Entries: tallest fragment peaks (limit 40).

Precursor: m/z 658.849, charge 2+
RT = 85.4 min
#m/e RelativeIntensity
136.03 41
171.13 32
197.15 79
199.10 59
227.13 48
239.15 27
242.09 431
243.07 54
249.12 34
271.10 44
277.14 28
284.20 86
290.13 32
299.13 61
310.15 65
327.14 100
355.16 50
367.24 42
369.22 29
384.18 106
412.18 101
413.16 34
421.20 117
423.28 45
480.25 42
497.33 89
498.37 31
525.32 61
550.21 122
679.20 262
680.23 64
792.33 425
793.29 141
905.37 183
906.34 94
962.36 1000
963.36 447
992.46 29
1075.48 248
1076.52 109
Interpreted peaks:
290.13 y2
421.20 y3
550.21 y4
679.20 y5
792.33 y6
905.37 y7
962.36 y8
1075.48 y9
242.09 b3
355.16 b4
412.18 b5
525.32 b6
327.14 a4
384.18 a5
497.33 a6
413.16 b5 isotope
680.23 y5 isotope
793.29 y6 isotope
906.34 y7 isotope
963.36 y8 isotope
1076.52 y9 isotope
Possible sequences:
1. AGLLGLLEEMRD, 0.99
Modifications: none
Intensity explained: 83%
Specificity: one end was not made by the enzyme
Residues whose order the peaks leave open: A1-L3, R11-D12

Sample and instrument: Organism(s): Homo sapiens. Cryosections lysed in SDS buffer with sonication, reduced (TCEP), alkylated (IAA), S-Trap trypsin digestion; nano-LC C18 120 min gradient, DIA acquisition on Orbitrap with iRT standards; MaxQuant library-based LFQ. Sample details: material: skeletal muscle biopsy; clinical group: healthy (no neuromuscular disorder); extract: whole tissue protein lysate, tryptic digest. The digestion used trypsin. Fragmentation was carried out by HCD, with Orbitrap Fusion Lumos as the instrument. Fragments were measured at unit resolution, so match them within 0.5 m/z.